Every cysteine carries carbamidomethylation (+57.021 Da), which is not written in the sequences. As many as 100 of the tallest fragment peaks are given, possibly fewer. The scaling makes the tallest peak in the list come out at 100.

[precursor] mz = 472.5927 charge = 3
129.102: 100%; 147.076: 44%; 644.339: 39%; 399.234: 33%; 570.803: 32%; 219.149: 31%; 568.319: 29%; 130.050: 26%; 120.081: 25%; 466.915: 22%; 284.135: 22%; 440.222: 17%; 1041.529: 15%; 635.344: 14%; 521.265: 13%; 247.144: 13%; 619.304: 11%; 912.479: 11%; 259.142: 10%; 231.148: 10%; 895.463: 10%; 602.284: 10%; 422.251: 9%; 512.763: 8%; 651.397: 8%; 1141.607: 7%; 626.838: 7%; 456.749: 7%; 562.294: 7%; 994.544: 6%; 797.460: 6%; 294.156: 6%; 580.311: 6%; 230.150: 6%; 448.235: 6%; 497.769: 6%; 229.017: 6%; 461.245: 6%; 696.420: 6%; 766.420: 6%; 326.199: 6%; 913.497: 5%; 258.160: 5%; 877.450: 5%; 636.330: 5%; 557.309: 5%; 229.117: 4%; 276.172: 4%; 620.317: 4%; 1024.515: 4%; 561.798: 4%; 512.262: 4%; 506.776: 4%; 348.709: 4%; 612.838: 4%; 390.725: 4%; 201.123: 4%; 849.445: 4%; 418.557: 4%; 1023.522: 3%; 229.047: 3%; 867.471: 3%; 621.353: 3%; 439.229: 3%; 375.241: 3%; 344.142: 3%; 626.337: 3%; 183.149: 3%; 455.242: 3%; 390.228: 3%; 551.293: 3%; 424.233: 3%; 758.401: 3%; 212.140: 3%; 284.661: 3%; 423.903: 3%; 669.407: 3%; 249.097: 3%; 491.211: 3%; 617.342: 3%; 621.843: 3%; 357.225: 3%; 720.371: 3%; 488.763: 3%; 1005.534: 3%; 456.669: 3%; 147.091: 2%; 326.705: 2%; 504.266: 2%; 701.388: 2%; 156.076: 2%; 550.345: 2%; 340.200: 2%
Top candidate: KFVEDTKKGVHQ
Est. probability: 0.99
Mods: none | Theoretical neutral mass: 1414.7569 Da | Share of listed intensity explained: 68% | Cleavages seen: 10 of 11 | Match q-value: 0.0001 | From protein: Carbonyl reductase [NADPH] 1 (CBR1, P16152) | Residues: 174-185 | Organism: Homo sapiens | Neutral mass: 1414.756 Da
What each peak is:
* 120.08 = Imm-F
* 130.05 = y1-NH3+
* 147.08 = y1+
* 201.12 = internal VE-CO
* 212.14 = internal TK-H2O
* 219.15 = internal FV-CO
* 229.12 = internal VE
* 230.15 = internal TK
* 247.14 = internal FV
* 258.16 = b2-H2O+
* 259.14 = b2-NH3+
* 276.17 = b2+
* 284.14 = y2+
* 284.66 = y5++
* 294.16 = internal GVH
* 340.20 = y6-NH3++
* 344.14 = internal VED
* 348.71 = y6++
* 357.23 = b3-H2O+
* 375.24 = b3+
* 390.23 = y7-H2O++
* 390.73 = y7-NH3++
* 399.23 = y7++
* 422.25 = internal KGVH
* 440.22 = y4+
* 448.24 = y8-NH3++
* 456.75 = y8++
* 466.92 = p-NH3+++
* 491.21 = internal FVED
* 512.26 = y9-H2O++
* 512.76 = y9-NH3++
* 521.27 = y9++
* 551.29 = y5-NH3+
* 561.80 = y10-H2O++
* 562.29 = y10-NH3++
* 568.32 = y5+
* 570.80 = y10++
* 602.28 = b5-NH3+
* 619.30 = b5+
* 626.34 = b11-H2O++
* 626.84 = b11-NH3++
* 635.34 = b11++
* 644.34 = y11++
* 696.42 = y6+
* 797.46 = y7+
* 895.46 = y8-NH3+
* 912.48 = y8+
* 1023.52 = y9-H2O+
* 1024.52 = y9-NH3+
* 1041.53 = y9+

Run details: The biological material was derived from Homo sapiens. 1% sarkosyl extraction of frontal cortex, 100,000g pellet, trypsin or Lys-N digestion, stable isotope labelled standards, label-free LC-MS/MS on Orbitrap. The sample: material: frontal cortex; clinical group: Alzheimer's disease. The protease here was Lys-N. Fragment spectra were generated by HCD and measured on Orbitrap Eclipse.